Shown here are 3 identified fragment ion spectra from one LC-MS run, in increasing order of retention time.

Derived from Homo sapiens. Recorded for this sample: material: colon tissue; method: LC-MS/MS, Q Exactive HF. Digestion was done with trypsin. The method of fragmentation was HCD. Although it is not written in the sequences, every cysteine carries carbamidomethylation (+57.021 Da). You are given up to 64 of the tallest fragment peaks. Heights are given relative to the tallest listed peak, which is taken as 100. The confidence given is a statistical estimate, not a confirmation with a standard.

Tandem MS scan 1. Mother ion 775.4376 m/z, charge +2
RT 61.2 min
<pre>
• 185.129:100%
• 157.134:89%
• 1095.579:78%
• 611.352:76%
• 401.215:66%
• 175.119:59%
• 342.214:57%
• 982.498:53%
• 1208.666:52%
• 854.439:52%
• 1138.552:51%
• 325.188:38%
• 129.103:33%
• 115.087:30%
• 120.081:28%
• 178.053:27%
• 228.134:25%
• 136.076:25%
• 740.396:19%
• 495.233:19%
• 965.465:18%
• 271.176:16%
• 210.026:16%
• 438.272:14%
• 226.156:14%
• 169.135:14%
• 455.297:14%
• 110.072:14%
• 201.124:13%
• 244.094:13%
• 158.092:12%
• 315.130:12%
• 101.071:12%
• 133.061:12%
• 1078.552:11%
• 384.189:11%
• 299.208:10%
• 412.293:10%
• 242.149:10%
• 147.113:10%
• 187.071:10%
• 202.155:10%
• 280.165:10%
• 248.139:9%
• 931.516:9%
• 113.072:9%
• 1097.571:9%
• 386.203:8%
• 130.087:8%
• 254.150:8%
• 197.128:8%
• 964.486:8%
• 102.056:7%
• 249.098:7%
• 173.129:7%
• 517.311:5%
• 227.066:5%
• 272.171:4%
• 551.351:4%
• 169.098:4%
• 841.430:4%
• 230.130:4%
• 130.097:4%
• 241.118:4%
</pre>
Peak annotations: 175.119 y1, 401.215 y3, 611.352 y5, 740.396 y6, 854.439 y7, 982.498 y8, 1095.579 y9, 1208.666 y10, 185.129 b2, 342.214 b3, 455.297 b4, 158.092 y1-NH3, 384.189 y3-NH3, 964.486 y8-H2O, 965.465 y8-NH3, 1078.552 y9-NH3, 325.188 b3-NH3, 438.272 b4-NH3, 551.351 b5-NH3, 157.134 a2, 242.149 int(LQ), 244.094 int(NE), 271.176 int(LR[Deamidated]), 101.071 imm(Q), 102.056 imm(E)
Top hit: ALR[Deamidated]ILQNEPLPER, probability 99%
Modifications: citrullination on R3
Matched intensity: 64%
Protein match: Double-stranded RNA-binding protein Staufen homolog 1 (STAU1, O95793)

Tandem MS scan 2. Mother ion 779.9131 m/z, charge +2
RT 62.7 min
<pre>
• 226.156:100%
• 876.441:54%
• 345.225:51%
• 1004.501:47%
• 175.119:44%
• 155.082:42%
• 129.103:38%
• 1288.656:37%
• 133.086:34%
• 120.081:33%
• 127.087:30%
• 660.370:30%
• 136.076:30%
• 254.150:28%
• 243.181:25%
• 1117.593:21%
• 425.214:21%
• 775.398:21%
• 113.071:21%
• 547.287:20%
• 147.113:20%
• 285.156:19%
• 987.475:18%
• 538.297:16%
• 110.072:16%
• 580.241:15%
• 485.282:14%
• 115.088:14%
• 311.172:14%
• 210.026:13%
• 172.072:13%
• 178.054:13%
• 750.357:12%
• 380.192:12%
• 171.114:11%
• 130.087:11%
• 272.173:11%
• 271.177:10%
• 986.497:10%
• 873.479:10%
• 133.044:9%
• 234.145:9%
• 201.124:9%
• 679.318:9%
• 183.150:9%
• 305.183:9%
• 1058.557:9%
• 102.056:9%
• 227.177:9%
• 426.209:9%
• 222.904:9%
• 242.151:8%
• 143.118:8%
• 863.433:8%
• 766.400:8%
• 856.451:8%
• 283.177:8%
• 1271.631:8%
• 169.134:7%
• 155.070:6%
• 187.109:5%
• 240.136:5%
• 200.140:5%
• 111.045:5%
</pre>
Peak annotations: 175.119 y1, 345.225 y3, 547.287 y5, 660.370 y6, 775.398 y7, 876.441 y8, 1004.501 y9, 1117.593 y10, 1288.656 y12, 271.177 b2, 1271.631 b12, 986.497 y9-H2O, 987.475 y9-NH3, 254.150 b2-NH3, 311.172 b3-NH3, 425.214 b4-NH3, 538.297 b5-NH3, 243.181 a2, 143.118 int(IG-CO), 171.114 int(IG), 172.072 int(GN), 201.124 int(LS), 242.151 int(LQ), 285.156 int(IGN)
Top hit: R[Deamidated]IGNLQTDLSDGLR, probability 99%
Modifications: citrullination on R1
Matched intensity: 46%
Protein match: Filamin-B (FLNB, O75369)

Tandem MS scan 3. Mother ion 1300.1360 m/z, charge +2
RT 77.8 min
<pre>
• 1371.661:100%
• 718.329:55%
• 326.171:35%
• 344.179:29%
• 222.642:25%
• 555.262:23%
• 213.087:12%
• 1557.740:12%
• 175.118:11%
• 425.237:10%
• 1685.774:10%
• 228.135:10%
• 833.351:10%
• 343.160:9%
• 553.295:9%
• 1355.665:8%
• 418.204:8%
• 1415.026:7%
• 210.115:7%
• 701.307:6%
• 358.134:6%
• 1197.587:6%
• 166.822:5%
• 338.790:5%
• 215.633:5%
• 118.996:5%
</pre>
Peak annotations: 175.118 y1, 418.204 y3, 555.262 y4, 718.329 y5, 833.351 y6, 1371.661 y12, 1557.740 y13, 344.179 b3, 213.087 b2-H2O, 326.171 b3-H2O, 425.237 b4-H2O, 553.295 b5-H2O, 228.135 int(VQ), 343.160 int(VQD), 358.134 int(QDN)
Top hit: ETLVQDNIQWPTGLAVDYHNER via the M+1 peak, probability 90%
Modifications: none
Matched intensity: 79%
Protein match: Prolow-density lipoprotein receptor-related protein 1 (LRP1, Q07954)